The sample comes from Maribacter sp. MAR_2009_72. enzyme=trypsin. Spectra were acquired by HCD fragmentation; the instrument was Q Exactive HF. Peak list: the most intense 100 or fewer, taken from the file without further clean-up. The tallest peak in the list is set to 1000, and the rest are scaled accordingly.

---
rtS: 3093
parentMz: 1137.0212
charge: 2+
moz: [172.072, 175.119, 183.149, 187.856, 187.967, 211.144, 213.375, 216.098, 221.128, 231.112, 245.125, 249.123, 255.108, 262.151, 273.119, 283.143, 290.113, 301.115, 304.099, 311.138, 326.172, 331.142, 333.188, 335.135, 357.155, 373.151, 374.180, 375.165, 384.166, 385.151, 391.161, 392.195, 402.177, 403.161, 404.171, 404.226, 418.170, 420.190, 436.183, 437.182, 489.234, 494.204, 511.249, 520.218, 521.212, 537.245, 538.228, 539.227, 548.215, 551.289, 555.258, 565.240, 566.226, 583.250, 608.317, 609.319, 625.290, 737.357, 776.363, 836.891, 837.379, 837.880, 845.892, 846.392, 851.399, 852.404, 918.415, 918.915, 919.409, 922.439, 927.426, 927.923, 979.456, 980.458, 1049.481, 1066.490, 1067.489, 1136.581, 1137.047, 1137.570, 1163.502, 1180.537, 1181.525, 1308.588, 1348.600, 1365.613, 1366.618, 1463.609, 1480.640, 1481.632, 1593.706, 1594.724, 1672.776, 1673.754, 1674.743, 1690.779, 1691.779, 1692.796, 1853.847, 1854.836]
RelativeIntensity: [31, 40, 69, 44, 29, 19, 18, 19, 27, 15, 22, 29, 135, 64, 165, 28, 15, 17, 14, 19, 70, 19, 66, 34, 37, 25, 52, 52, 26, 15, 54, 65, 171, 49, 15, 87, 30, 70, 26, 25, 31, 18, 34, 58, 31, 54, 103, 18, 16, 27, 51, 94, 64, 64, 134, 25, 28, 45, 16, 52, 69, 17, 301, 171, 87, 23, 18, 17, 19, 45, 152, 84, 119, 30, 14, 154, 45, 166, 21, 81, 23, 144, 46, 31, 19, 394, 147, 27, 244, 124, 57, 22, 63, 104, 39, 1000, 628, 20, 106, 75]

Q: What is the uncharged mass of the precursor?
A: 2272.028 Da [(m/z − 1.00728) × 2].

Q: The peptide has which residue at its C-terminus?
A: Arginine (R).

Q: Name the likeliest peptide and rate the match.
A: GNTFYPIDGQNSGANEGFAASR [0.90]

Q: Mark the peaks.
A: b2 at 172.072, y1 at 175.119, internal-PI-CO at 183.149, internal-PI at 211.144, internal-NT at 216.098, internal-TF-CO at 221.128, internal-TF-H2O at 231.112, a3 at 245.125, internal-TF at 249.123, b3-H2O at 255.108, y2 at 262.151, b3 at 273.119, internal-FY-CO at 283.143, internal-DGQ at 301.115, internal-FY at 311.138, internal-PID at 326.172, y3 at 333.188, a4 at 392.195, b4-H2O at 402.177, b4-NH3 at 403.161, y4 at 404.226, b4 at 420.190, internal-YPID at 489.234, internal-PIDGQ at 511.249, y5 at 551.289, a5 at 555.258, b5-H2O at 565.240, b5-NH3 at 566.226, b5 at 583.250, y6 at 608.317, y6 isotope at 609.319, internal-PIDGQN at 625.290, y7 at 737.357, b7-NH3 at 776.363, y17-H2O++ at 836.891, y17-NH3++ at 837.379, y17-NH3++ isotope at 837.880, y17++ at 845.892, y17++ isotope at 846.392, y8 at 851.399, y8 isotope at 852.404, y18-H2O++ at 918.415, y18-H2O++ isotope at 918.915, y18-H2O++ 2nd isotope at 919.409, y9 at 922.439, y18++ at 927.426, y18++ isotope at 927.923, y10 at 979.456, y10 isotope at 980.458, y11 at 1066.490, y11 isotope at 1067.489, y12-NH3 at 1163.502, y12 at 1180.537, y13 at 1308.588, y14-NH3 at 1348.600, y14 at 1365.613, y14 isotope at 1366.618, y15-NH3 at 1463.609, y15 at 1480.640, y15 isotope at 1481.632, y16 at 1593.706, y17-H2O at 1672.776, y17-NH3 at 1673.754, y17 at 1690.779, y17 isotope at 1691.779, y17 2nd isotope at 1692.796, y18 at 1853.847, y18 isotope at 1854.836

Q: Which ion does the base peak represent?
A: The ion y17 accounts for m/z 1690.779: the last 17 residues (PIDGQNSGANEGFAASR), charge 1+.

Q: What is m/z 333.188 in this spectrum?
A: The peak at m/z 333.188 is the ion y3, which here means the last 3 residues (ASR), charge 1+.

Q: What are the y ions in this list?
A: y1, y2, y3, y4, y5, y6, y7, y8, y9, y10, y11, y12, y13, y14, y15, y16, y17 and y18.

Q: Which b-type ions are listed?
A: b2, b3, b4 and b5.